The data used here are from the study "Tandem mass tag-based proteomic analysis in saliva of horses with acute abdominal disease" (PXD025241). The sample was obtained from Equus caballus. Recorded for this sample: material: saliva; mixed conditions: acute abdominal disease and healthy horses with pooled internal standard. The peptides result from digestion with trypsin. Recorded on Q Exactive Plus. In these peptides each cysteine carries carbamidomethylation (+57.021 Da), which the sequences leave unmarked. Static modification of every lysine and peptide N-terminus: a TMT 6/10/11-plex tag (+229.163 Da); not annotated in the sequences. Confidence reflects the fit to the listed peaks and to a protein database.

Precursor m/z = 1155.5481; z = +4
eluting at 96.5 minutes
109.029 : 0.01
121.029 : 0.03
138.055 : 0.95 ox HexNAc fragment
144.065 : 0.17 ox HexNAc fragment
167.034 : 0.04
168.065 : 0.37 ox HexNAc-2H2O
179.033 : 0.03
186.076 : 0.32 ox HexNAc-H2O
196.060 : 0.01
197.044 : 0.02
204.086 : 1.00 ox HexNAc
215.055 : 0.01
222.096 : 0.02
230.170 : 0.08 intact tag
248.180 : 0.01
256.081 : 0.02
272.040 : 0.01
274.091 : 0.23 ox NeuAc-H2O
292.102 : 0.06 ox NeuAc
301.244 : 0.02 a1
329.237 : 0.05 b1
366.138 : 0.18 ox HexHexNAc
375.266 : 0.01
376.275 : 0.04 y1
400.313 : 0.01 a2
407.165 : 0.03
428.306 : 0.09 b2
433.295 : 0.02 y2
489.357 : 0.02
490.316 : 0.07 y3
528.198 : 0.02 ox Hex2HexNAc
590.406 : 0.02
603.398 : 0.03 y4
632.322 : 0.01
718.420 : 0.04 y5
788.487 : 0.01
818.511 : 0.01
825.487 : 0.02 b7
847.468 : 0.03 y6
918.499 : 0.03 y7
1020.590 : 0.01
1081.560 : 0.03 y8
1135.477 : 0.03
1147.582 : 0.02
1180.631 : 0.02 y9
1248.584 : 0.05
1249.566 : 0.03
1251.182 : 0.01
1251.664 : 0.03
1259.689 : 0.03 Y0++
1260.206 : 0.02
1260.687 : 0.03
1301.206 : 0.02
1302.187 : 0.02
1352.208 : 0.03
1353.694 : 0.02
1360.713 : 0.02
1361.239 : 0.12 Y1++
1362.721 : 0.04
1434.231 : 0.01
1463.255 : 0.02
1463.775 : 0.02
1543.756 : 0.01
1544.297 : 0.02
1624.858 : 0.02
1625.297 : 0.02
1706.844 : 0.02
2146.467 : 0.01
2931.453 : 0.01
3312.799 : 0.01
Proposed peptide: VVPGSGVLNGTQVYAEDLGGK carrying about 2101 Da of N-glycan of unsettled composition
Estimated confidence: 90%